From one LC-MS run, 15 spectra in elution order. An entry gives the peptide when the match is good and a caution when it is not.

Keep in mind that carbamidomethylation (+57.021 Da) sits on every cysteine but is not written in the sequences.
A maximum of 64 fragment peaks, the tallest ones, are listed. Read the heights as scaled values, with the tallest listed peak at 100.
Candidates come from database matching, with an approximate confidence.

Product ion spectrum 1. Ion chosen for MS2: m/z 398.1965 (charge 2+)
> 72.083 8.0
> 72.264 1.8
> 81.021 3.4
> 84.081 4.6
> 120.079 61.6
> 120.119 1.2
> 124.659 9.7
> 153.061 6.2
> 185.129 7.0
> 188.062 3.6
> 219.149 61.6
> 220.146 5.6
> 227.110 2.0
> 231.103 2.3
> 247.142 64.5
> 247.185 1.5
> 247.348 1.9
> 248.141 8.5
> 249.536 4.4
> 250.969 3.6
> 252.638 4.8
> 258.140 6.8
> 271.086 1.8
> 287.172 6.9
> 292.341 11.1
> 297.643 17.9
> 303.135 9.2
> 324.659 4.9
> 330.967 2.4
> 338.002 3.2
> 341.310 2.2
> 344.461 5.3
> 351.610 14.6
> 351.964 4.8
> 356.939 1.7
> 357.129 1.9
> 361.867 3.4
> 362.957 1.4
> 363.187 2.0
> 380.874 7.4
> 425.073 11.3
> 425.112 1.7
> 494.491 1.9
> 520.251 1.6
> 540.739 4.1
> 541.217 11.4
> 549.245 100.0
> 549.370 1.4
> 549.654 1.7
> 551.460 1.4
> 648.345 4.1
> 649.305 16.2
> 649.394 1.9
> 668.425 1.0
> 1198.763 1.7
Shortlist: unassigned

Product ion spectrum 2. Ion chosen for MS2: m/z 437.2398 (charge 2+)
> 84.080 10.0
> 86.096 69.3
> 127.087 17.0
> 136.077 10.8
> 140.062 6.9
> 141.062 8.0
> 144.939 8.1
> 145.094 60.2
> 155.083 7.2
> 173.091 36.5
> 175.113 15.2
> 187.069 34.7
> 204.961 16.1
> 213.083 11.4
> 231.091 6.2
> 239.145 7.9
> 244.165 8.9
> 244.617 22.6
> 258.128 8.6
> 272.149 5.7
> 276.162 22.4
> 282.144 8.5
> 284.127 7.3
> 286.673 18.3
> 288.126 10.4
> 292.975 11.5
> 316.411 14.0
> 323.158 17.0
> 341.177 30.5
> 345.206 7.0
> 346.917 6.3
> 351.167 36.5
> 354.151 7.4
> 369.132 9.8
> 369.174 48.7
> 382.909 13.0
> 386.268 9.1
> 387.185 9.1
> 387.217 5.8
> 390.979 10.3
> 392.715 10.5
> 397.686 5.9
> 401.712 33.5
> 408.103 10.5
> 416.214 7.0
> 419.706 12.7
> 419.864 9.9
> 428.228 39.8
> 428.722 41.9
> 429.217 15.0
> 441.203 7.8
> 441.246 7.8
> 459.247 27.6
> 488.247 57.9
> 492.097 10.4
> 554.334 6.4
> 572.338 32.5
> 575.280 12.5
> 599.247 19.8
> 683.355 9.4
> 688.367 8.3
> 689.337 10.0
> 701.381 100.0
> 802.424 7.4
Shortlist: no confident match

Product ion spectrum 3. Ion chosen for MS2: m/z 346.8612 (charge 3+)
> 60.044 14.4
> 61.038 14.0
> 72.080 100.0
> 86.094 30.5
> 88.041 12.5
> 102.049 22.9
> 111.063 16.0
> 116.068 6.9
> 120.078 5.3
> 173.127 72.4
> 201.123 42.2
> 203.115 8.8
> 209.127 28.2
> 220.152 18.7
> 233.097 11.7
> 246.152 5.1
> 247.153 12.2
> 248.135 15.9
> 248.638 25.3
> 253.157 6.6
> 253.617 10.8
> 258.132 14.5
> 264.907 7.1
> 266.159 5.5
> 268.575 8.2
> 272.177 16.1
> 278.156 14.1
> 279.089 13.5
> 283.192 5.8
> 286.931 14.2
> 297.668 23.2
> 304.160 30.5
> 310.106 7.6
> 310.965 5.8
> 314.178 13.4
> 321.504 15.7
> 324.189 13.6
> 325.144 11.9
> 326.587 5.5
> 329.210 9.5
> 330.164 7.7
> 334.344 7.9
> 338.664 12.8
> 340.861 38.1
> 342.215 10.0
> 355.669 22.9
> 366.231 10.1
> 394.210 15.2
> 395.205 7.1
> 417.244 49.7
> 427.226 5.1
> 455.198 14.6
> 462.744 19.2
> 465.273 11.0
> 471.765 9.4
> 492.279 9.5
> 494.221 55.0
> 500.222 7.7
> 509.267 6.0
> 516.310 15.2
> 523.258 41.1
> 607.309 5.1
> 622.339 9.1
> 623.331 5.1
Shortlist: no peptide assigned

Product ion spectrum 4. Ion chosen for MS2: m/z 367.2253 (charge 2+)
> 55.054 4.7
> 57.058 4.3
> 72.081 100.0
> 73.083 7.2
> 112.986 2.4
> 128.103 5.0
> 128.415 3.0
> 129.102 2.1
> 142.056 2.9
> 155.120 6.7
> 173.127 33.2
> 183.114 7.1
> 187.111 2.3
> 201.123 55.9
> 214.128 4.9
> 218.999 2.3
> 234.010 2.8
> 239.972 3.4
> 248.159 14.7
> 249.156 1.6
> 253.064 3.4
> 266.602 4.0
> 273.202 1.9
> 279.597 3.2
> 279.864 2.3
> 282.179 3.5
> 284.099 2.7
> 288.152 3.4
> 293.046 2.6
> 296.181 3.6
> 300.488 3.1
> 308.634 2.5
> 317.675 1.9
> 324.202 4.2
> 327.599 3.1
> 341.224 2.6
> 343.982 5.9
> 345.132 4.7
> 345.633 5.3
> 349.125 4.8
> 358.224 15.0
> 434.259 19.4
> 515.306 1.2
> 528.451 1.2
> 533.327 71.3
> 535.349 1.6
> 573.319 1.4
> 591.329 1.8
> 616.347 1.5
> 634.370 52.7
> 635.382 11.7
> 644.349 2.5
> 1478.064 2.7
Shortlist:
1) VTVSVTK, 60%
2) anything else, 40%
Peaks accounted for: {"72.081": "V immonium", "73.083": "V immonium isotope", "129.102": "y1-H2O", "173.127": "a2", "183.114": "b2-H2O", "201.123": "b2", "248.159": "y2", "282.179": "b3-H2O", "288.152": "internal TVS", "434.259": "y4", "533.327": "y5", "634.370": "y6"}

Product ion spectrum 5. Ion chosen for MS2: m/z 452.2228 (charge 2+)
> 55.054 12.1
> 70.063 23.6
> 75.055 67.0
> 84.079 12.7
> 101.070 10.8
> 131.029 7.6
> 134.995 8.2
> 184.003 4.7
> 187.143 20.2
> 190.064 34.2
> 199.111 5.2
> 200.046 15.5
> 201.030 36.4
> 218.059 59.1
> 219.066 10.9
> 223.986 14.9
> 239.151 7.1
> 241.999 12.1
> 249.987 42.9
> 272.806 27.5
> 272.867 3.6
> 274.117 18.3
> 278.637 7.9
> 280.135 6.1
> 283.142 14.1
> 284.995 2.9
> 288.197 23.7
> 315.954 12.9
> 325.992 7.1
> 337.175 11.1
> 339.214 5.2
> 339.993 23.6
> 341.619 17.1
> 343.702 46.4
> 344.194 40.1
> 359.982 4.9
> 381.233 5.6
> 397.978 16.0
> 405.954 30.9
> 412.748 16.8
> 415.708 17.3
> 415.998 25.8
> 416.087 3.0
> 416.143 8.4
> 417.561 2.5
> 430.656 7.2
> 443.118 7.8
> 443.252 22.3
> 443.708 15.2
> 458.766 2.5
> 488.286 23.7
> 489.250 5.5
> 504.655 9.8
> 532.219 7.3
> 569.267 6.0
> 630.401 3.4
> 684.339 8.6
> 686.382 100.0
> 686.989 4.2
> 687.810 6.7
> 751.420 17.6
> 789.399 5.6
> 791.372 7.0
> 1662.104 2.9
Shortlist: not identified

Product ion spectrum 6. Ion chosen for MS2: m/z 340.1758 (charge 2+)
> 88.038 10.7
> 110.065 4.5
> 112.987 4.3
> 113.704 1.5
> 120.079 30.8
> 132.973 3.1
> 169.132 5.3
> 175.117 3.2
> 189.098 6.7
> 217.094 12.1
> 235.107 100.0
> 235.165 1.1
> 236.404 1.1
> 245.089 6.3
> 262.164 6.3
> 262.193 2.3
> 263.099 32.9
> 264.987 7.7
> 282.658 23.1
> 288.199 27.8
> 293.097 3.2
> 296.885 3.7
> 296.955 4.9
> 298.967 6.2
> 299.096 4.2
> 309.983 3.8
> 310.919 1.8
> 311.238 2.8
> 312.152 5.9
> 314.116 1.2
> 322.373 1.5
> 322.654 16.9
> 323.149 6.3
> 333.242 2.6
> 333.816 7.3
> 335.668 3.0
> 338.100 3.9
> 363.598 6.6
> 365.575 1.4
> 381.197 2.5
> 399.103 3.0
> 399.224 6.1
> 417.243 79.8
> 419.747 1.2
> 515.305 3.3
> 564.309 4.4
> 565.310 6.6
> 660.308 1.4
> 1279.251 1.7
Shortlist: none found

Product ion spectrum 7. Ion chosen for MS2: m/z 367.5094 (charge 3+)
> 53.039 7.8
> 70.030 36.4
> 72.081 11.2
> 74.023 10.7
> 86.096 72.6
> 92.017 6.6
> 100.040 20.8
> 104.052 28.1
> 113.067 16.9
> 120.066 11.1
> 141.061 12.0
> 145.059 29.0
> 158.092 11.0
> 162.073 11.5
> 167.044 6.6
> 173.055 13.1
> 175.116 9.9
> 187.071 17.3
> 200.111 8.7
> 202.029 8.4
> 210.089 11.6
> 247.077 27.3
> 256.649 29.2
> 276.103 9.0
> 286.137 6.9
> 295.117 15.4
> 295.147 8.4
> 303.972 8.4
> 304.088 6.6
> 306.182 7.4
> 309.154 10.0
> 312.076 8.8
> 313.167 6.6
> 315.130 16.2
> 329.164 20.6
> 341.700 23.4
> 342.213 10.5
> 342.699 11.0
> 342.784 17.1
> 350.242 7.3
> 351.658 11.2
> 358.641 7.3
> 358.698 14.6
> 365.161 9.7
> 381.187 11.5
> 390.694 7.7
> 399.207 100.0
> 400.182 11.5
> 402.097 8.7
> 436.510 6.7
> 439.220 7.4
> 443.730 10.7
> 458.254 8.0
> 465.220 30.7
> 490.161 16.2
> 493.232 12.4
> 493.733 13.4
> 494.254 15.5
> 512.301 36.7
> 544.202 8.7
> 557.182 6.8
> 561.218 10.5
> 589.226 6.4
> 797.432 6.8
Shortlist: none found

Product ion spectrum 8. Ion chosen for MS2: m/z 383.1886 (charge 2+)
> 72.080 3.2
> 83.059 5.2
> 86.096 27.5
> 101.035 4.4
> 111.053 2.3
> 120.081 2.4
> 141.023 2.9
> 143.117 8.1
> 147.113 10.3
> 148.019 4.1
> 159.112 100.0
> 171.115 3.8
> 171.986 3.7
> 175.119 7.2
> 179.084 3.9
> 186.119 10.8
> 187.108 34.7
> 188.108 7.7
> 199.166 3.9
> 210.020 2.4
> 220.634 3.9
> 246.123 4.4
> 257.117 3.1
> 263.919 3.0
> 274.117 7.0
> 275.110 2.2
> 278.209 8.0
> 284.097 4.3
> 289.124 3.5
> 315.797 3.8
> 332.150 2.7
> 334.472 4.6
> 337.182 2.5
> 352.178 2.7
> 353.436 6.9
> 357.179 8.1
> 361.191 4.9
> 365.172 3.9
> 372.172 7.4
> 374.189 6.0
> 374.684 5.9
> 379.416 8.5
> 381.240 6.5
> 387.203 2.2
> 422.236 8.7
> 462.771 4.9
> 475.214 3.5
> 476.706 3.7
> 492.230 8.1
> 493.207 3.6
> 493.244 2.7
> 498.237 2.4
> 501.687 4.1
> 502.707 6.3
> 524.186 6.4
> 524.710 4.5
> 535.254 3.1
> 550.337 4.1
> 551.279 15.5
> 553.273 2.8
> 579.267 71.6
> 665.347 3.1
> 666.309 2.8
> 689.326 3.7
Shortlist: unassigned

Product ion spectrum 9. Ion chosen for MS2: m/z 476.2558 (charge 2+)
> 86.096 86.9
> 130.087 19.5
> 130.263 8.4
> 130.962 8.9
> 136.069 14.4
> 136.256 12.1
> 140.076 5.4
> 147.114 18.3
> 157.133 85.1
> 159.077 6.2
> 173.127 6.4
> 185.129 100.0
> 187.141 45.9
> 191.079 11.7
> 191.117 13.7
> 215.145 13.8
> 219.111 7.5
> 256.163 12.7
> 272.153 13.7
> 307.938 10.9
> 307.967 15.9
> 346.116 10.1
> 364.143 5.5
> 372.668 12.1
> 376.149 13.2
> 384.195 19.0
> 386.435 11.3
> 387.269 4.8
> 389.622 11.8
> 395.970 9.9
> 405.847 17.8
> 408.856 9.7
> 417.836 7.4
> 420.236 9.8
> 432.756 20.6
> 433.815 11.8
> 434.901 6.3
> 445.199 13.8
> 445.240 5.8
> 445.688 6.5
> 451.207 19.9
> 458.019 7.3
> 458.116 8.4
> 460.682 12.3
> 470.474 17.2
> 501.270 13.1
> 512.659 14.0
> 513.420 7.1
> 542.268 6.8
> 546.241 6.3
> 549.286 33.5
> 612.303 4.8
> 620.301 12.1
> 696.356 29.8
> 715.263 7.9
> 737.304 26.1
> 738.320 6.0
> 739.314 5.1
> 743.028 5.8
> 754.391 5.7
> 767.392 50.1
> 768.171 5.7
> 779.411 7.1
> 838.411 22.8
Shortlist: unknown

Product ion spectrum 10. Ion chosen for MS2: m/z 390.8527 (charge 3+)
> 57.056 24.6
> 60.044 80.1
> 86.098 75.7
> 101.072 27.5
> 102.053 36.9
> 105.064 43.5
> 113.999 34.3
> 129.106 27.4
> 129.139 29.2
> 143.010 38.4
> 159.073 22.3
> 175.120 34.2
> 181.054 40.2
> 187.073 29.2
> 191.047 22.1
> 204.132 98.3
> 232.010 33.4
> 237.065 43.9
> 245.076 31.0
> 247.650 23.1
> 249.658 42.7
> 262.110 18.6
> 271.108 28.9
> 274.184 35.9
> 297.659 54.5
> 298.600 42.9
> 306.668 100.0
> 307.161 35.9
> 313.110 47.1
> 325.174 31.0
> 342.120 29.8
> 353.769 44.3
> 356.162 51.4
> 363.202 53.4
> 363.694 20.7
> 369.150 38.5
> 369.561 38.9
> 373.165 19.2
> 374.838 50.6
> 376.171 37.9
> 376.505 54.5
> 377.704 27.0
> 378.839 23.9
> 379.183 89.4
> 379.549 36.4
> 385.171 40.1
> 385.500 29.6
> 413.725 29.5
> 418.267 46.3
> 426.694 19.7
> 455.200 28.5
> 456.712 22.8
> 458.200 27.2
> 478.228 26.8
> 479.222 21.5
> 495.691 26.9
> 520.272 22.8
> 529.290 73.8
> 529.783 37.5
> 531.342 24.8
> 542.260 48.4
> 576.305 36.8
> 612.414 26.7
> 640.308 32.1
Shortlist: not identified

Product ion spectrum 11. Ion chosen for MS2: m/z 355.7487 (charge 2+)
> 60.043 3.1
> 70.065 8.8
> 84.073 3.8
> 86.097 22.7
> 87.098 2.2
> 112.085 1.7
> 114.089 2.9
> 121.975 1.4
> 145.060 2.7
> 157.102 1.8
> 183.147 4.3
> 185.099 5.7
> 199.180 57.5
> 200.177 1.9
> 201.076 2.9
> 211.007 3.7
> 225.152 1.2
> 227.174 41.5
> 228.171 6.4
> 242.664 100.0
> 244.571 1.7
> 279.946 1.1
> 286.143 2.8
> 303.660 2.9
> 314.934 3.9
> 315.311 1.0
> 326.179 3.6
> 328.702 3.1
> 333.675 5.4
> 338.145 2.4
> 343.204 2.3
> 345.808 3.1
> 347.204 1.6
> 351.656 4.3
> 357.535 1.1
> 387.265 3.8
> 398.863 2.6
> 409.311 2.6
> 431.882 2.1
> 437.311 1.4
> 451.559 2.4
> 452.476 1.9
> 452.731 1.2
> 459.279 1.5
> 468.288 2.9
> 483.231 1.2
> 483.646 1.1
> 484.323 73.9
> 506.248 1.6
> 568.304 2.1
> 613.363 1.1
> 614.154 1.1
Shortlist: unknown

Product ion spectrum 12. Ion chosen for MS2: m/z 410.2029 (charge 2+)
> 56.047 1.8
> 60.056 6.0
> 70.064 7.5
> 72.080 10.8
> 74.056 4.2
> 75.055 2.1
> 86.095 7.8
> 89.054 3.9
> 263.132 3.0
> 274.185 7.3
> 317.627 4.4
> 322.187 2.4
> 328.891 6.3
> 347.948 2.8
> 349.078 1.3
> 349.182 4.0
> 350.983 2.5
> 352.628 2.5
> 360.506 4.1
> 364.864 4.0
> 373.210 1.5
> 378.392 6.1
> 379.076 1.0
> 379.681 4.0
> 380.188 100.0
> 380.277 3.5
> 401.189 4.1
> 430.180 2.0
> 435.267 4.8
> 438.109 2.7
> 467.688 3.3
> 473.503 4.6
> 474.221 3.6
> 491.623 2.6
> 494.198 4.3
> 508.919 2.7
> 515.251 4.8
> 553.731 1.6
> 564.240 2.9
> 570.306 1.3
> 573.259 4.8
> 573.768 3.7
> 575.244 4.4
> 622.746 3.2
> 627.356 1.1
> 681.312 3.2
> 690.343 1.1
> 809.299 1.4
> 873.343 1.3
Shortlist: no peptide assigned

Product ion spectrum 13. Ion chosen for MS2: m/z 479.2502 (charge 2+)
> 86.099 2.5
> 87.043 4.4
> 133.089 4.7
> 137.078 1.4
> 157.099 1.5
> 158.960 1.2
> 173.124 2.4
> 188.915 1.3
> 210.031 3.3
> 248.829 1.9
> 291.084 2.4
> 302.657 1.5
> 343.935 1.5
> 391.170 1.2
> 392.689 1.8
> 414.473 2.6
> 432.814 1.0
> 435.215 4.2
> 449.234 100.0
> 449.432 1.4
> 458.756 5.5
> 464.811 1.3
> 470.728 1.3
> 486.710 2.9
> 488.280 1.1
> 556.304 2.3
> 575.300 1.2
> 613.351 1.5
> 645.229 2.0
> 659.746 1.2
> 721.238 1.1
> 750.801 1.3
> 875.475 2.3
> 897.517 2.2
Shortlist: unidentified

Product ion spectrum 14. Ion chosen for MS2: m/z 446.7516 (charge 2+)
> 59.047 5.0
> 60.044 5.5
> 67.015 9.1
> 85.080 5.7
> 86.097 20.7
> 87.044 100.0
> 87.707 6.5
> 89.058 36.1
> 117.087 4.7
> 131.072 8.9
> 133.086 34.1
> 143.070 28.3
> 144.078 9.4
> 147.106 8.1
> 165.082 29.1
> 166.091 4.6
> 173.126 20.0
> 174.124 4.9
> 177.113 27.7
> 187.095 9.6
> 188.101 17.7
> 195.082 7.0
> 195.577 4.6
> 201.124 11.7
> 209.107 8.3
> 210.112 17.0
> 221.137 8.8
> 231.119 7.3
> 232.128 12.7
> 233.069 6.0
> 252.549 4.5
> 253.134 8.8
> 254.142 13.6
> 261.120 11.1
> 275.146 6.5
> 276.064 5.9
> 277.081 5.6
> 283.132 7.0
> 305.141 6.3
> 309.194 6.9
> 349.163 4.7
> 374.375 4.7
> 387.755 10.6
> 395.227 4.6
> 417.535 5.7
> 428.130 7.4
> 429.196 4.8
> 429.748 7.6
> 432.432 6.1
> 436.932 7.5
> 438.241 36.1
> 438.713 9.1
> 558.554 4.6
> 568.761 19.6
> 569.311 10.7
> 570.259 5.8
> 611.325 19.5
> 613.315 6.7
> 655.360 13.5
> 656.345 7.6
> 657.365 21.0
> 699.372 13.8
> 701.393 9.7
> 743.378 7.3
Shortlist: unassigned

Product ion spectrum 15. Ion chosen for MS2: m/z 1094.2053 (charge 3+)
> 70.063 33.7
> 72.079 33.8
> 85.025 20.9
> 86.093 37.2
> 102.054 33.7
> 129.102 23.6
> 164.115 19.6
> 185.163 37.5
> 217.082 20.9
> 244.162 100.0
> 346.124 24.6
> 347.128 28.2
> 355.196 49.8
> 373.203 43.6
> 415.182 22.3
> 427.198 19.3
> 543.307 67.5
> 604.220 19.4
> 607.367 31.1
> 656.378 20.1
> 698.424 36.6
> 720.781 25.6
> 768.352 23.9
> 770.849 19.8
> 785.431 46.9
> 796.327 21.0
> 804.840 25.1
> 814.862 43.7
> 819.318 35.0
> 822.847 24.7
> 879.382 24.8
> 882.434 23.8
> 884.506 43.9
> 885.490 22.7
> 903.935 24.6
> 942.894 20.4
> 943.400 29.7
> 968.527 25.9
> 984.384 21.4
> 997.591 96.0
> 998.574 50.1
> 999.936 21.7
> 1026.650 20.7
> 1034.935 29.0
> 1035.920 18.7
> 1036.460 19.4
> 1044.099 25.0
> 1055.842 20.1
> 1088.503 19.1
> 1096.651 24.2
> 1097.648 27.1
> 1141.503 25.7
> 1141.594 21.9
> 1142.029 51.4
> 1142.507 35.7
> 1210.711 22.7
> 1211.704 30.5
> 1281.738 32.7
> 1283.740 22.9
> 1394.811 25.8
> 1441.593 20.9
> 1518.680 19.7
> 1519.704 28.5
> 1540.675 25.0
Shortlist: unidentified
Several fragments fit a peptide of similar m/z: VTEDSHVLDEGEEVSEELANVLVELGIEPK (3+, m/z 1093.54): b7 768.352, y8 884.506, y9 997.591, y11 1210.711, y12 1281.738

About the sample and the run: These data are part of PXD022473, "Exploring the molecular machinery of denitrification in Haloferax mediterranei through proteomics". This one is from Haloferax mediterranei ATCC 33500. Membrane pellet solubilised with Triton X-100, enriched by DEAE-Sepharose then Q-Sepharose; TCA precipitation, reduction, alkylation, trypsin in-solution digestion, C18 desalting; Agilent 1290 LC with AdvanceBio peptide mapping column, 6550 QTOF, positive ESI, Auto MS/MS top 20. Conditions of this sample: strain: R-4 (ATCC 33500); material: membrane fraction (detergent micelles); genotype: wild type; treatment: anaerobic with 50 mM nitrate (denitrifying); time: 6 days anaerobic incubation; medium: 20% salt water with 0.5% yeast extract; extract: Triton X-100 solubilised membrane proteins; method: reversed-phase peptide LC, positive ESI QTOF, Auto MS/MS. The peptides come from proteins digested with trypsin. The peptide ions were fragmented by CID.